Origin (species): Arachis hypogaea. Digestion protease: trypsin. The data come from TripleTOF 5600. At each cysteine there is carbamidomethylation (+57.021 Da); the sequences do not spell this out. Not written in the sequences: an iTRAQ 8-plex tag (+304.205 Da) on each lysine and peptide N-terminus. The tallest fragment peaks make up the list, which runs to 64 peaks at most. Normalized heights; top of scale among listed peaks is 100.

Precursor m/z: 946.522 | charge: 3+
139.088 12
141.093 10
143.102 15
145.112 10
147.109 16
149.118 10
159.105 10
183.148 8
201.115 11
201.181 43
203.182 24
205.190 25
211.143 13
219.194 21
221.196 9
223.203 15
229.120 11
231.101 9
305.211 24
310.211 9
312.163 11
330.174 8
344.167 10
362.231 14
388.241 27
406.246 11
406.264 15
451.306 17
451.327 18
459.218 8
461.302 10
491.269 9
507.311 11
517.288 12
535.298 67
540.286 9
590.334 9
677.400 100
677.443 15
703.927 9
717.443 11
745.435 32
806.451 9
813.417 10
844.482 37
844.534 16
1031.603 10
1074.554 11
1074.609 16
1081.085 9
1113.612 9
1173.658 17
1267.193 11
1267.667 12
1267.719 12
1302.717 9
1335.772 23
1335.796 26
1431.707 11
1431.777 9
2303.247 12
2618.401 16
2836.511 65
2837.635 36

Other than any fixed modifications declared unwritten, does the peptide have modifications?
No.

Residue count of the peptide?
It has 17 residues.

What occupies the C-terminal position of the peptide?
Lysine (K)

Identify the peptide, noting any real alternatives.
TEPLVTEVEEAPKEPEK (99%)

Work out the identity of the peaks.
305.211: intact tag, 310.211: internal-PLV, 406.264: b1, 507.311: a2, 517.288: b2-H2O, 535.298: b2, 677.400: y3, 703.927: y7++, 717.443: a4, 745.435: b4, 806.451: y4, 1074.609: b7, 1081.085: b14++, 1173.658: b8, 1302.717: b9, 1335.796: y6, 1431.777: b10, 2303.247: y15

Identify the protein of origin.
Uncharacterized protein (Ahy_A09g045038, A0A445BLD8), residues 358 to 374; number of other genes with the same peptide: 2.

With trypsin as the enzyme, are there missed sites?
1 missed, following K13.

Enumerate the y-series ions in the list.
y3, y4, y6, y7 and y15.